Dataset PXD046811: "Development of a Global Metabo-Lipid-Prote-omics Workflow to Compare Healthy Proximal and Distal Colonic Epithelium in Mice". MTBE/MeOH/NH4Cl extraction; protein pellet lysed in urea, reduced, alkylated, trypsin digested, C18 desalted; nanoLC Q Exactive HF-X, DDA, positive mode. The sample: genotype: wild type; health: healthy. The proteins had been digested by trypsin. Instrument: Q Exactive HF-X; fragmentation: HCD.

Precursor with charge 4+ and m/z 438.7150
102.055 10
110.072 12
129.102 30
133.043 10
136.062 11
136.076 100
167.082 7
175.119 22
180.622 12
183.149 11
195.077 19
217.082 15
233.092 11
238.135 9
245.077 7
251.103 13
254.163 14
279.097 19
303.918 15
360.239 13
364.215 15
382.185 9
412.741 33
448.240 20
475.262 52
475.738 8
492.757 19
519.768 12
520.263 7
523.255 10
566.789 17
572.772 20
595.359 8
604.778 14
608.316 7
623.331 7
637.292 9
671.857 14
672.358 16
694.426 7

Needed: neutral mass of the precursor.
1750.831 Da, the result of (m/z minus 1.00728) times 4.

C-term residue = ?
It is arginine (R).

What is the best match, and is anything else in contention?
RPPQEC(+57.02)C(+57.02)PPELGRR, 0.99

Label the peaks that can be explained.
175.119 = y1; 364.215 = y6(2+); 412.741 = y7(2+); 492.757 = y8(2+); 572.772 = y9(2+); 382.185 = y9(3+); 637.292 = y10(2+); 254.163 = b2; 608.316 = b5; 102.055 = E immonium; 133.043 = C(cam) immonium

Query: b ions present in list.
b2 and b5.

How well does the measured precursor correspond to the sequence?
The mass error is -2.6 ppm, as the calculated m/z is 438.7162.